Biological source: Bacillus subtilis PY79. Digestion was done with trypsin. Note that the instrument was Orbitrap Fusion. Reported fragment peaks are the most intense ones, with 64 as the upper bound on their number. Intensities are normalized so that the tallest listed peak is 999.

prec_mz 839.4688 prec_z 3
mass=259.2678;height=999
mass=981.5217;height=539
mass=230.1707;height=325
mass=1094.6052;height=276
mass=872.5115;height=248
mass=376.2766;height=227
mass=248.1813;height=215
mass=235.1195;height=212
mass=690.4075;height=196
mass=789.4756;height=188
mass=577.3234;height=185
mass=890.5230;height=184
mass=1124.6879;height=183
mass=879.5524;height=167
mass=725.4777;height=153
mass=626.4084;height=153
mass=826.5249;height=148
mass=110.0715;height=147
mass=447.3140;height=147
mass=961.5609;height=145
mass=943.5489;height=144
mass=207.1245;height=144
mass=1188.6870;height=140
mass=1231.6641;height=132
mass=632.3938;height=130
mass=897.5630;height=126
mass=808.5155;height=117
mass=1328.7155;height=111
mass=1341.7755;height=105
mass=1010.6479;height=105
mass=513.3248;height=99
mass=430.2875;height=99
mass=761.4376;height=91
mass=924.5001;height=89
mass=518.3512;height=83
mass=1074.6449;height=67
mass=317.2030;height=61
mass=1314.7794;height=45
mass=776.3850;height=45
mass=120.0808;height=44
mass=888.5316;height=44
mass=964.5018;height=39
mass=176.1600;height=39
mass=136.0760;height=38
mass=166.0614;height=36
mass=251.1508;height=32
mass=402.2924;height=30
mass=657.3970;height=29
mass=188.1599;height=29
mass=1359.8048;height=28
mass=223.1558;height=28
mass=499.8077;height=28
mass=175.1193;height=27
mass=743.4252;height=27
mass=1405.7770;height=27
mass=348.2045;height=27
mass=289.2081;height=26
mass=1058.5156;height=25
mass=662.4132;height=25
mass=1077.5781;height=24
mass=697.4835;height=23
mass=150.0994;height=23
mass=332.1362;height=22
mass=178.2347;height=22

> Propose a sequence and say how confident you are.
1) [TMT6plex]-SLM[Oxidation]LVTALNPHIGYENAAK[TMT6plex], 99%

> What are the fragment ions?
[(376.2766, "y1"), (447.3140, "y2"), (518.3512, "y3"), (632.3938, "y4"), (761.4376, "y5"), (924.5001, "y6"), (981.5217, "y7"), (1094.6052, "y8"), (1231.6641, "y9"), (1328.7155, "y10"), (317.2030, "b1"), (430.2875, "b2"), (577.3234, "b3"), (690.4075, "b4"), (789.4756, "b5"), (890.5230, "b6"), (961.5609, "b7"), (1074.6449, "b8"), (1188.6870, "b9"), (743.4252, "y5-H2O"), (964.5018, "y7-NH3"), (1077.5781, "y8-NH3"), (513.3248, "b3-CH4SO"), (626.4084, "b4-CH4SO"), (725.4777, "b5-CH4SO"), (826.5249, "b6-CH4SO"), (872.5115, "b6-H2O"), (897.5630, "b7-CH4SO"), (943.5489, "b7-H2O"), (1010.6479, "b8-CH4SO"), (1124.6879, "b9-CH4SO"), (1405.7770, "b11-NH3"), (289.2081, "a1"), (402.2924, "a2"), (662.4132, "a4"), (207.1245, "internal PH-CO"), (223.1558, "internal HI-CO"), (235.1195, "internal PH"), (251.1508, "internal HI"), (348.2045, "internal PHI"), (110.0715, "immonium H"), (136.0760, "immonium Y"), (230.1707, "intact tag")]

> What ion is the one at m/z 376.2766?
m/z 376.2766, ion y1, the last residue (K), charge 1+.

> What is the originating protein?
Fumarate hydratase class II (fumC, P07343), residues 403 to 421.

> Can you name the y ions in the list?
y1, y2, y3, y4, y5, y6, y7, y8, y9 and y10.

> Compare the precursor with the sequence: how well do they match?
Taking 839.4698 as the calculated m/z, the error equals -1.1 ppm.